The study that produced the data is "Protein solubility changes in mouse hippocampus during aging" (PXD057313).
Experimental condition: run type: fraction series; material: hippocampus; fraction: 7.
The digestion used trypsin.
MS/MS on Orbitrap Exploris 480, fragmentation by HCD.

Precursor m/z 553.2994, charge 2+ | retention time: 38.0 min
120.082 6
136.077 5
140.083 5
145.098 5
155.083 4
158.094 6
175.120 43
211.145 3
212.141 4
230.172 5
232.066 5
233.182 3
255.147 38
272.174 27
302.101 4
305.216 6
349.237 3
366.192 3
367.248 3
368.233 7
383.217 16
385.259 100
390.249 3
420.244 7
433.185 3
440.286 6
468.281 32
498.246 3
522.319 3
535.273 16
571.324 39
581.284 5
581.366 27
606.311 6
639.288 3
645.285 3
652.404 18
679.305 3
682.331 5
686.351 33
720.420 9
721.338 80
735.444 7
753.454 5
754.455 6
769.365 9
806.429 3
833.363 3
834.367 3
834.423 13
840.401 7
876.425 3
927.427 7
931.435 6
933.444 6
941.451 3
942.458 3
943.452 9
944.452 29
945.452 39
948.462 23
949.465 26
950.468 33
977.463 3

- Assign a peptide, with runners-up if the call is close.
  (+304.21)-DDADLPR - secure, 99%

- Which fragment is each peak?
  y3 at 385.259 | b4 at 721.338 | y1 at 175.120 | y5 at 571.324 | y2-NH3 at 255.147 | y6 at 686.351 | y2 at 272.174 | b2 at 535.273 | b5 at 834.423 | b1 at 420.244 | y3-NH3 at 368.233 | y1-NH3 at 158.094 | b3 at 606.311 | whole tag at 305.216 | internal DAD at 302.101 | y3-H2O at 367.248 | a5 at 806.429 | internal LP at 211.145